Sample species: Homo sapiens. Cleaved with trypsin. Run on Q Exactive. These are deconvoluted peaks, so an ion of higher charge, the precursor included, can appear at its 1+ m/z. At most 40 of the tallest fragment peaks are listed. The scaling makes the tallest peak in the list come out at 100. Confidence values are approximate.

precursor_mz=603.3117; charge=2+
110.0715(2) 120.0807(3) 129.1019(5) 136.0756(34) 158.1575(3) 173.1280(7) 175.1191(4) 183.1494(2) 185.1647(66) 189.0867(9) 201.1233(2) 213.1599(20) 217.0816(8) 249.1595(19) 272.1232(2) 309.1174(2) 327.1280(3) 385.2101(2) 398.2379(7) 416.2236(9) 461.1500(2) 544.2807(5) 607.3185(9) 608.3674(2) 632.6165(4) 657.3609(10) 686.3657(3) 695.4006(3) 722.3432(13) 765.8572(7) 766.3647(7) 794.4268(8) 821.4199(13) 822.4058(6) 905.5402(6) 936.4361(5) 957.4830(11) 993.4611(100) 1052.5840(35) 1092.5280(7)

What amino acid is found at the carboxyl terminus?
R, arginine.

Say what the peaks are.
  175.1191 y1
  607.3185 y5
  722.3432 y6
  821.4199 y7
  936.4361 y8
  993.4611 y9
  1092.5280 y10
  213.1599 b2
  385.2101 b4
  185.1647 a2
  272.1232 internal VGD
  120.0807 immonium F

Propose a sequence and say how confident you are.
LVGDVDFEGVR - almost certain

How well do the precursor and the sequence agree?
That is an error of 0.0 ppm, since the calculated m/z is 603.3117.